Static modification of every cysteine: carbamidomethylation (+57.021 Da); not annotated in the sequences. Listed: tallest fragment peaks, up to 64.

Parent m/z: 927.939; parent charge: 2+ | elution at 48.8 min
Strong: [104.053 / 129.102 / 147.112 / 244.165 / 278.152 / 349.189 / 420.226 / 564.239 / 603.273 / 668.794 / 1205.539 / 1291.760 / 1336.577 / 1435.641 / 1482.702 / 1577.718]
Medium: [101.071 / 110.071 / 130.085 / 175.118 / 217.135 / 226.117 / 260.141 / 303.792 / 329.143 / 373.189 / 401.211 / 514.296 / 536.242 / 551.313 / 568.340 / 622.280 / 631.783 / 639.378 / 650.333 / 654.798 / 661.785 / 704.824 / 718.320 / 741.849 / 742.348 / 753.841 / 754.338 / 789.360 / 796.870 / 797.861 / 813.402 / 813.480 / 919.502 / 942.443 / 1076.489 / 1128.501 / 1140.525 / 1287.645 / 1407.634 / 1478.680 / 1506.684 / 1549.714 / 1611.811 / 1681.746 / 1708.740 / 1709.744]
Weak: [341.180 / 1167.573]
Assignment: LAEQAERYDEMVAAMK (confidence 90%)
Monoisotopic mass: 1853.8652 Da; Cleavages seen: 7 of 15; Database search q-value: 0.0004; Precursor neutral mass: 1853.863 Da; Residues whose order the peaks leave open: L1-D9
Fragment annotation: y2 278.15; y1 147.11; b10++ 603.27; b10 1205.54; y4 420.23; b14 1577.72; y3 349.19; b11 1336.58; imm. M 104.05; y1-H2O 129.10; b11++ 668.79; b12 1435.64; int(ERYD) 564.24; b13 1506.68; y1-NH3 130.09; b9 1076.49; a14 1549.71; imm. Q 101.07; b12++ 718.32; b13++ iso1 754.34; y2-H2O 260.14; int(AEQ) 329.14; b14++ 789.36; y6 650.33; a13 1478.68; b13++ 753.84; int(MVAA) 373.19

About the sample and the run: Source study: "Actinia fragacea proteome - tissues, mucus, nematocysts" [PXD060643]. Species sampled: Actinia fragacea. Conditions of this sample: material: nematocysts; extract: SDT buffer protein extract, trypsin digest. Peptides were generated by digestion with trypsin. Mass spectrometer used: Q Exactive HF.